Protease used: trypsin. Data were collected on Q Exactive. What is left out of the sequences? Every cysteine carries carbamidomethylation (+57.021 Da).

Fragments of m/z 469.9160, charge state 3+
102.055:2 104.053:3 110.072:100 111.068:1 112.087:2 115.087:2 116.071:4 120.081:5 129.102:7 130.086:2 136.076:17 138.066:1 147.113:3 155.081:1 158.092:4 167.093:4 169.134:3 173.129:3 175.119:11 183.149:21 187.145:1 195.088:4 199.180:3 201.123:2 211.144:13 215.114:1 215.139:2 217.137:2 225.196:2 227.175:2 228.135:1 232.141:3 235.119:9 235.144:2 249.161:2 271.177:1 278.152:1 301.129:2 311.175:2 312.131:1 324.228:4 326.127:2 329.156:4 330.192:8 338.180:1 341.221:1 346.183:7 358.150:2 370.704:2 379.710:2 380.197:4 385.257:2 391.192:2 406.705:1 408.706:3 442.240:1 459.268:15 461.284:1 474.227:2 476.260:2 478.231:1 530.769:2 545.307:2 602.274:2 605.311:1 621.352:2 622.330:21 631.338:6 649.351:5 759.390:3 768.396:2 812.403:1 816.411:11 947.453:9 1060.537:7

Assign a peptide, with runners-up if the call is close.
HPILMGHYINGR, almost certain, 99%

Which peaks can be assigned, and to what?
[(110.072, "imm. H"), (622.330, "y5"), (183.149, "PI-CO internal"), (136.076, "imm. Y"), (459.268, "y4"), (211.144, "PI internal"), (175.119, "y1"), (816.411, "y7"), (235.119, "b2"), (947.453, "y8"), (330.192, "b3-H2O"), (346.183, "y3"), (1060.537, "y9"), (631.338, "b6-H2O"), (649.351, "b6"), (158.092, "y1-NH3"), (324.228, "PIL internal"), (329.156, "y3-NH3"), (167.093, "GH-CO internal"), (195.088, "GH internal"), (380.197, "y6²⁺"), (759.390, "y6"), (199.180, "IL-CO internal"), (232.141, "y2"), (104.053, "imm. M"), (408.706, "y7²⁺"), (358.150, "GHY internal"), (474.227, "y8²⁺"), (326.127, "MGH internal"), (621.352, "a6"), (227.175, "IL internal"), (530.769, "y9²⁺"), (301.129, "HY internal"), (112.087, "imm. R-NH3"), (768.396, "b7-H2O"), (461.284, "b4"), (442.240, "y4-NH3"), (215.114, "y2-NH3"), (228.135, "IN internal")]